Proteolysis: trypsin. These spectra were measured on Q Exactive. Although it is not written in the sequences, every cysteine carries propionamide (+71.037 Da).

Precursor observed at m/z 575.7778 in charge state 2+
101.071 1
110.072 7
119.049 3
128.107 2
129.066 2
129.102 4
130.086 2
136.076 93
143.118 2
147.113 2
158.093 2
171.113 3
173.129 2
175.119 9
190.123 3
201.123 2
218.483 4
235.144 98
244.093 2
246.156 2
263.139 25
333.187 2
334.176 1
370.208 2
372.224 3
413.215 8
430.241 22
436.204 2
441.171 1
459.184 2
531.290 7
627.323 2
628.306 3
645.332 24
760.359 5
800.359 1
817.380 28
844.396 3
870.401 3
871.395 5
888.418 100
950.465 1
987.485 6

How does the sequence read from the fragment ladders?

From precursor m/z 575.7778 and charge 2+, the neutral mass comes to 1149.541 Da.

y series, C-terminal residue first, counted from water plus a proton (19.018):
y1 175.119: +156.101 = R
y2 246.156: +71.037 = A
y3 333.187: +87.031 = S
y4 430.241: +97.054 = P
y5 531.290: +101.049 = T
y6 645.332: +114.042 = N
y7 760.359: +115.027 = D
y8 817.380: +57.021 = G
y9 888.418: +71.038 = A
y10 987.485: +99.067 = V
Going from the last y ion to the whole peptide (MH+): 163.06 = Y

b ions read from the N-terminal end; the starting point is a proton (1.007):
b2 263.139: +262.132 = a gap that could be V + Y
b3 334.176: +71.037 = A

matched_peptide = YVAGDNTPSAR; calculated_mass = 1149.541 Da.

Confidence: 0.99
Assignments:
  101.07 int AG-CO
  129.07 int AG
  136.08 imm. Y
  143.12 int VA-CO
  158.09 y1-NH3
  171.11 int VA
  175.12 y1
  235.14 a2
  244.09 int AGD
  246.16 y2
  263.14 b2
  333.19 y3
  334.18 b3
  413.22 y4-NH3
  430.24 y4
  436.20 y9-NH3++
  531.29 y5
  627.32 y6-H2O
  628.31 y6-NH3
  645.33 y6
  760.36 y7
  800.36 b8-H2O
  817.38 y8
  870.40 y9-H2O
  871.40 y9-NH3
  888.42 y9
  987.49 y10